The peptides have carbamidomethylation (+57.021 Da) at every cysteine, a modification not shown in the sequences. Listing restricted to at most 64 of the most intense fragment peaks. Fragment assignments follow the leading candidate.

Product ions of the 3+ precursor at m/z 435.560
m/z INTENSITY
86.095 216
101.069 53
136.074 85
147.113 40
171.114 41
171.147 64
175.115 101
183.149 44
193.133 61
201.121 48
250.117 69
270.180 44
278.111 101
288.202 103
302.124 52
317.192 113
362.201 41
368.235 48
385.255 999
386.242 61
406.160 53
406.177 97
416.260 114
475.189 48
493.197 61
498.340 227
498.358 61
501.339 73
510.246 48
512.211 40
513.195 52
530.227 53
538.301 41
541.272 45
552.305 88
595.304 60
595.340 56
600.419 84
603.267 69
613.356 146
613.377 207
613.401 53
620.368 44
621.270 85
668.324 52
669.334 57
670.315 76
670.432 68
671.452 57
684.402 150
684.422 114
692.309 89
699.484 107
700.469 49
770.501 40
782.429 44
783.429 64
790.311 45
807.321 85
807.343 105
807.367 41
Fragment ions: y2+ = 288.202; y3+ = 385.255; y3++ = 193.133; y4+ = 498.340; y5+ = 613.377; y6+ = 684.402; b2+ = 278.111; b3+ = 406.177; b4+ = 493.197; b5+ = 621.270; b6+ = 692.309; b7+ = 807.321; y3-NH3+ = 368.235; b4-H2O+ = 475.189; b7-NH3+ = 790.311; a2+ = 250.117; imm(L/I) = 86.095; imm(Y) = 136.074
Potential peptides:
* NYQSQADIPIR, 0.99
Calculated monoisotopic mass: 1303.6521 Da
Matched intensity: 50%
Cleavages seen: 8 of 10
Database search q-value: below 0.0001
Precursor neutral mass: 1303.658 Da
Order not shown by the fragments: N1-Y2, I10-R11

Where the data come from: The sample was prepared from Homo sapiens. Tryptic peptides from 4 µg cell lysate, injected onto 2 m monolithic silica C18 capillary column (100 µm i.d.), 8 h gradient at 500 nL/min, TripleTOF 5600. Experimental condition: material: induced pluripotent stem cells; strain: 32R1-P32. The proteins had been digested by trypsin. Instrument: TripleTOF 5600.